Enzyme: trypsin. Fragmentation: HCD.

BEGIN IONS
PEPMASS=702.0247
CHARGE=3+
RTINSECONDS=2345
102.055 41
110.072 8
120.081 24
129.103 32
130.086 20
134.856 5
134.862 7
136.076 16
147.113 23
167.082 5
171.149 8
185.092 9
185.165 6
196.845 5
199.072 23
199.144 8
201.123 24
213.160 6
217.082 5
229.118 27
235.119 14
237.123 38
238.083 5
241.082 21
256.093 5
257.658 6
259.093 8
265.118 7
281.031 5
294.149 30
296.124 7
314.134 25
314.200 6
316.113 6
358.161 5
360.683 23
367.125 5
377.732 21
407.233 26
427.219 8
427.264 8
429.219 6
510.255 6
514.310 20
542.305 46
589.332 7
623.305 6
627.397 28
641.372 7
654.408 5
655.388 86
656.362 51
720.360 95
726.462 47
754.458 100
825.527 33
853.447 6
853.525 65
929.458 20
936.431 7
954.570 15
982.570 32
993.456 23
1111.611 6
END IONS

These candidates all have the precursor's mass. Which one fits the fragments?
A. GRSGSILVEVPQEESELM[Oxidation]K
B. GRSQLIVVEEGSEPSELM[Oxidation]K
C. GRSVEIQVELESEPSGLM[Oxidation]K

It's B: GRSQLIVVEEGSEPSELM[Oxidation]K.

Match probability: 99%
Ion assignments:
102.055: imm(E)
129.103: y1-18
130.086: y1-17
147.113: y1
167.082: internal PS-18
171.149: internal VV-28
185.092: internal PS
185.165: internal IV-28
199.072: internal SE-18
199.144: internal VV
201.123: internal VE-28
213.160: internal IV
217.082: internal SE
229.118: internal VE
241.082: internal EE-18
259.093: internal EE
294.149: y2
296.124: internal SEP-18
314.134: internal SEP
316.113: internal EEG
358.161: internal VEE
360.683: y6^2
377.732: b7^2
407.233: y3
427.219: internal PSEL
427.264: b8^2
429.219: b4
514.310: a5
542.305: b5
623.305: y5
627.397: a6
655.388: b6
656.362: y6-64
720.360: y6
726.462: a7
754.458: b7
825.527: a8
853.525: b8
929.458: y9-64
936.431: y8
954.570: a9
982.570: b9
993.456: y9
1111.611: b10